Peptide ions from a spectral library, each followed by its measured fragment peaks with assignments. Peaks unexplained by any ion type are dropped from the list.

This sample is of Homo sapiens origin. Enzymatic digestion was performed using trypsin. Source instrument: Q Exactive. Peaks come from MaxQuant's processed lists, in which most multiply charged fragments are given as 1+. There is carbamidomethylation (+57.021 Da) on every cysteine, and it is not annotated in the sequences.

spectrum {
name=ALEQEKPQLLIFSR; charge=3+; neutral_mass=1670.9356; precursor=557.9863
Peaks
101.071|0.04 immonium Q,102.055|0.09 immonium E,120.081|0.06 immonium F,157.133|0.58 a2,175.118|0.10 y1,185.128|0.21 b2
226.118|0.07 internal PQ,240.097|0.17 internal EQ-H2O,240.133|0.16 internal EK-H2O,258.108|0.07 internal EQ,258.144|0.03 internal EK,262.150|0.03 y2
339.202|0.04 internal PQL,409.218|0.16 y3,452.284|0.03 internal PQLL,522.303|0.22 y4,635.388|0.17 y5,670.888|0.05 y11-H2O^2+
748.466|0.12 y6,876.530|0.05 y7,973.579|1.00 y8,1101.674|0.11 y9,1230.714|0.04 y10,1341.755|0.18 y11-NH3
1469.800|0.12 y12-H2O,1487.813|0.11 y12
}
Confidence in the match: 99%

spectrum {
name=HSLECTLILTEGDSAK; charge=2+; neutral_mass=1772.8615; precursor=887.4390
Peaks
110.071|1.00 immonium H,129.102|0.18 y1-H2O,130.086|0.10 y1-NH3,147.112|0.24 y1,159.075|0.06 internal SA,187.070|0.15 internal EG
197.103|0.08 a2,218.149|0.10 y2,225.097|0.64 b2,305.180|0.20 y3,338.182|0.12 b3,467.222|0.14 b4
606.270|0.11 y6,707.318|0.33 y7,728.303|0.10 b6,820.402|0.41 y8,823.372|0.11 b7-H2O,841.381|0.16 b7
933.484|0.22 y9,954.467|0.30 b8,1046.562|0.14 y10,1067.543|0.13 b9,1147.620|0.10 y11,1307.634|0.16 y12
1436.684|0.17 y13,1549.788|0.10 y14,1636.781|0.07 y15
}
Confidence in the match: 99%

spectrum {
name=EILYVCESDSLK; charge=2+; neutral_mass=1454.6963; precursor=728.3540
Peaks
129.102|0.23 y1-H2O,136.075|0.77 immonium Y,147.113|0.21 y1,215.139|1.00 a2,225.123|0.14 b2-H2O,243.133|0.65 b2
249.159|0.24 internal LY-CO,277.156|0.18 internal LY,338.207|0.18 b3-H2O,347.228|0.16 y3,356.217|0.21 b3,549.287|0.24 y5
678.329|0.22 y6,838.358|0.84 y7,937.427|0.89 y8,1100.488|0.65 y9,1213.575|0.33 y10
}
Confidence in the match: 99%